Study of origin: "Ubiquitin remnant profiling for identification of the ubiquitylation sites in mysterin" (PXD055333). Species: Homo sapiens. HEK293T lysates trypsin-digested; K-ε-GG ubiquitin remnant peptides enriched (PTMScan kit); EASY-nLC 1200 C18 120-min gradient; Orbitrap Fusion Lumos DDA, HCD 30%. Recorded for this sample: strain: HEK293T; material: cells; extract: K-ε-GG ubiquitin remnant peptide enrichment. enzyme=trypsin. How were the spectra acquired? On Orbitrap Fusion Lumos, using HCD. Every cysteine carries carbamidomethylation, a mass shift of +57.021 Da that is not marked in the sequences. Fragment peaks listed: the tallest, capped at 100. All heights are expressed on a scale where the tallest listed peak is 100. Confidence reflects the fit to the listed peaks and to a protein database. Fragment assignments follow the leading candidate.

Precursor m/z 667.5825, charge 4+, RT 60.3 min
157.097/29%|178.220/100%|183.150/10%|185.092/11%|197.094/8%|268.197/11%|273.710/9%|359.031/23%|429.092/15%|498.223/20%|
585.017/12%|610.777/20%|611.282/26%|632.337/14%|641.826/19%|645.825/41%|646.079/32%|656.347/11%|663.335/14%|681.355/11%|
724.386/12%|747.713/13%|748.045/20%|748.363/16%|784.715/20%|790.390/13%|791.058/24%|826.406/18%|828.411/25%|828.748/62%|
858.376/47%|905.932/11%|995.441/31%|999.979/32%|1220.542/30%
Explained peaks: [(157.10, "a2+"), (185.09, "b2+"), (498.22, "y8++"), (610.78, "y10++"), (611.28, "y10++ isotope"), (645.83, "y21++++"), (646.08, "y21++++ isotope"), (663.34, "precursor-NH3++++"), (724.39, "b12++"), (747.71, "y18+++"), (748.05, "y18+++ isotope"), (828.41, "y20+++"), (828.75, "y20+++ isotope"), (858.38, "y7+"), (995.44, "y8+"), (999.98, "y17++"), (1220.54, "y10+")]
Peptide call: SPLEK[GG]PHNGLLFPQHGDYQYGR
Probability correct: 0.90
Runners-up: -
PTMs: a diglycine remnant of ubiquitin on K5
Theoretical neutral mass: 2666.2990 Da
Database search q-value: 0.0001
Protein match: Solute carrier family 35 member E1 (SLC35E1, Q96K37)
Residues: 363-384
Protein's organism: Homo sapiens
Neutral mass: 2666.301 Da